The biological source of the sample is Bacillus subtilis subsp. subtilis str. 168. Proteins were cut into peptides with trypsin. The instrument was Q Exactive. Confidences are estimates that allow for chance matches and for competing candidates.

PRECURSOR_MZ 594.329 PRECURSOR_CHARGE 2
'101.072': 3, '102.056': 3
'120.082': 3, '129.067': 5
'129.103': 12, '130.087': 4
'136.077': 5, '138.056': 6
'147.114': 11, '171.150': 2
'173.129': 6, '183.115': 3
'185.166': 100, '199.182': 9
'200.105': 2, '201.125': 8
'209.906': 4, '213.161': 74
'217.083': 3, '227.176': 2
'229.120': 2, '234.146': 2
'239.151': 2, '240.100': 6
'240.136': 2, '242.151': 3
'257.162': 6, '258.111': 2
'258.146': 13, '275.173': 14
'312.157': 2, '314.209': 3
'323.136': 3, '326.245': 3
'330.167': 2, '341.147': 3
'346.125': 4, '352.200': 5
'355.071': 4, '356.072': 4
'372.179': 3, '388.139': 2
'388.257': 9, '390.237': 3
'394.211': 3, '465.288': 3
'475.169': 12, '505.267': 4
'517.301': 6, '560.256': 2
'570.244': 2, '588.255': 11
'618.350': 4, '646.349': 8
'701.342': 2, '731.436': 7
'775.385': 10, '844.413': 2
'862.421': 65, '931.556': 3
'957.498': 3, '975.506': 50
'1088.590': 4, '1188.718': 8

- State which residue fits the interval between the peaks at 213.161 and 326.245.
  Subtraction gives 113.084, which matches the residue mass of leucine or isoleucine (L/I) (113.084).

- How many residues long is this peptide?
  Peptide length = 10 residues.

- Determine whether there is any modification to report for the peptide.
  No.

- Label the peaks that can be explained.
  147.114 = y1 +K, 275.173 = y2 +Q, 388.257 = y3 +I, 517.301 = y4 +E, 646.349 = y5 +E, 775.385 = y6 +E, 862.421 = y7 +S, 975.506 = y8 +I, 1088.590 = y9 +L, 213.161 = b2 +VL, 326.245 = b3 +I, 129.103 = y1-18, 130.087 = y1-17, 257.162 = y2-18, 258.146 = y2-17, 844.413 = y7-18, 957.498 = y8-18, 185.166 = a2, 173.129 = internal IS-28, 183.115 = internal IS-18, 199.182 = internal LI-28, 201.125 = internal IS, 217.083 = internal SE, 227.176 = internal LI, 242.151 = internal IQ, 312.157 = internal ISE-18, 314.209 = internal LIS, 330.167 = internal ISE, 346.125 = internal SEE, 372.179 = internal EEI, 388.139 = internal EEE, 475.169 = internal SEEE, 101.072 = Imm-Q, 102.056 = Imm-E

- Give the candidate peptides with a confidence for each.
  VLISEEEIQK
Conf.: 0.99

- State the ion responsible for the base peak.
  The signal at m/z 185.166 is annotated a2: the first 2 residues (VL), charge 1+, minus CO.